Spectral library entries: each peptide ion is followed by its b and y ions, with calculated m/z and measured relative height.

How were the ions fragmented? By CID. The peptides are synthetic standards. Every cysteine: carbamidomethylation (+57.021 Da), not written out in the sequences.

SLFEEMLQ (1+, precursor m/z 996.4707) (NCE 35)
348.192 = 7 b3
391.201 = 21 y3
477.234 = 23 b4
520.244 = 30 y4
606.277 = 79 b5
649.286 = 41 y5
737.317 = 469 b6
796.355 = 76 y6
850.401 = 1000 b7
909.439 = 2 y7

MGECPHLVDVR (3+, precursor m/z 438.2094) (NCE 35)
175.119 = 8 y1
189.069 = 20 b2
195.111 = 1 y3^2+
274.187 = 396 y2
301.187 = 3 y5^2+
318.112 = 19 b3
356.631 = 20 b6^2+
369.716 = 12 y6^2+
389.214 = 13 y3
413.173 = 21 b7^2+
418.243 = 26 y7^2+
462.707 = 4 b8^2+
478.142 = 11 b4
488.283 = 18 y4
498.258 = 49 y8^2+
520.220 = 320 b9^2+
562.779 = 86 y9^2+
569.755 = 1 b10^2+
591.290 = 1000 y10^2+
601.367 = 15 y5
712.254 = 9 b6
738.426 = 2 y6
825.338 = 1 b7
835.478 = 13 y7
924.407 = 1 b8
995.509 = 1 y8

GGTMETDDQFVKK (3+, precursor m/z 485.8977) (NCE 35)
147.113 = 20 y1
216.098 = 91 b3
261.176 = 6 y4^2+
275.208 = 30 y2
325.205 = 246 y5^2+
347.138 = 44 b4
374.276 = 41 y3
382.719 = 478 y6^2+
440.232 = 59 y7^2+
476.181 = 100 b5
490.756 = 109 y8^2+
521.345 = 75 y4
555.277 = 1000 y9^2+
620.798 = 758 y10^2+
649.403 = 85 y5
655.290 = 69 b12^2+
671.321 = 322 y11^2+
692.256 = 8 b7
699.832 = 143 y12^2+
764.430 = 11 y6
807.283 = 28 b8
1181.478 = 6 b11

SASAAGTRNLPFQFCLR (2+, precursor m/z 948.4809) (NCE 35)
288.203 = 22 y2
317.146 = 6 b4
388.183 = 25 b5
445.204 = 5 b6
448.234 = 61 y3
465.244 = 15 b10^2+
513.770 = 10 b11^2+
546.252 = 20 b7
587.304 = 17 b12^2+
595.302 = 136 y4
597.808 = 22 y9^2+
651.333 = 79 b13^2+
675.859 = 39 y10^2+
702.353 = 190 b8
723.361 = 94 y5
724.868 = 51 b14^2+
726.382 = 54 y11^2+
790.412 = 97 y13^2+
804.883 = 25 b15^2+
816.396 = 259 b9
825.930 = 79 y14^2+
861.425 = 42 b16^2+
870.429 = 69 y6
904.965 = 77 y16^2+
929.480 = 520 b10
967.482 = 1000 y7
1026.533 = 39 b11
1080.566 = 280 y8
1173.601 = 159 b12
1194.609 = 412 y9
1301.660 = 219 b13
1350.710 = 12 y10
1448.728 = 170 b14
1451.758 = 9 y11
1508.779 = 7 y12
1608.759 = 55 b15
1721.843 = 211 b16